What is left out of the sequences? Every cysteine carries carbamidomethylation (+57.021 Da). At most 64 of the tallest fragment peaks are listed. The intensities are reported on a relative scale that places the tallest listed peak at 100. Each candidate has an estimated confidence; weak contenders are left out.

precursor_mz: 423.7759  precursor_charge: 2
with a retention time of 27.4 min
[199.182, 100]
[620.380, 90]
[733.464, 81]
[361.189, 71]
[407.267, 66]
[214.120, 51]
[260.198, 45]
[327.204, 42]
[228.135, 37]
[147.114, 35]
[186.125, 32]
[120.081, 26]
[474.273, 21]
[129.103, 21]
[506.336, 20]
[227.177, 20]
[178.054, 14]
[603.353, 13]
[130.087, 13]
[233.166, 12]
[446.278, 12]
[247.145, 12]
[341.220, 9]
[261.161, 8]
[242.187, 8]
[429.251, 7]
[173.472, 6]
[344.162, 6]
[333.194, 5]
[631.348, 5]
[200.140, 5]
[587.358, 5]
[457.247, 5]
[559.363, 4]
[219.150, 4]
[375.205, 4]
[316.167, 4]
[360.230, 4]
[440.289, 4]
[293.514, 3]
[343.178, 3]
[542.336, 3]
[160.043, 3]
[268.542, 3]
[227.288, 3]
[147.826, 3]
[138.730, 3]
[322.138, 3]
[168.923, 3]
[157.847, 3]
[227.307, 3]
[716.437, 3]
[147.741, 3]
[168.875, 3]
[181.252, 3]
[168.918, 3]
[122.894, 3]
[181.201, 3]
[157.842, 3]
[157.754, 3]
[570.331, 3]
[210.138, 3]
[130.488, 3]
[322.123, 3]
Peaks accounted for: 147.114 y1 +K; 260.198 y2 +L; 407.267 y3 +F; 506.336 y4 +V; 620.380 y5 +N; 733.464 y6 +L; 227.177 b2 +IL; 341.220 b3 +N; 440.289 b4 +V; 587.358 b5 +F; 129.103 y1-H2O; 130.087 y1-NH3; 242.187 y2-H2O; 603.353 y5-NH3; 716.437 y6-NH3; 570.331 b5-NH3; 199.182 a2; 559.363 a5; 186.125 int(NV-CO); 200.140 int(LN-CO); 214.120 int(NV); 219.150 int(VF-CO); 228.135 int(LN); 233.166 int(FL-CO); 247.145 int(VF); 261.161 int(FL); 327.204 int(LNV); 360.230 int(VFL); 361.189 int(NVF); 474.273 int(LNVF); 120.081 imm. F
Leading candidate: ILNVFLK [almost certain, 99%]
Mods: none; Molecular formula: C42H71N9O9; Precursor mass error: -0.3 ppm; Backbone bonds with an ion: 6 of 6; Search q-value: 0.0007; From protein: 2,3-bisphosphoglycerate-independent phosphoglycerate mutase 1 (apgM1, Q1Q1J1); Organism: Kuenenia stuttgartiensis

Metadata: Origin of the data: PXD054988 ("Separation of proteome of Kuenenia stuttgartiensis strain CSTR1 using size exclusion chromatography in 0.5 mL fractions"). The sample comes from Candidatus Kuenenia stuttgartensis. Recorded for this sample: run type: fraction series; strain: CSTR1; material: cell extract; extract: size exclusion fraction F4 (0.5 mL); fraction: F4. The protease here was trypsin. The spectra come from Orbitrap Fusion, and fragmentation was by HCD.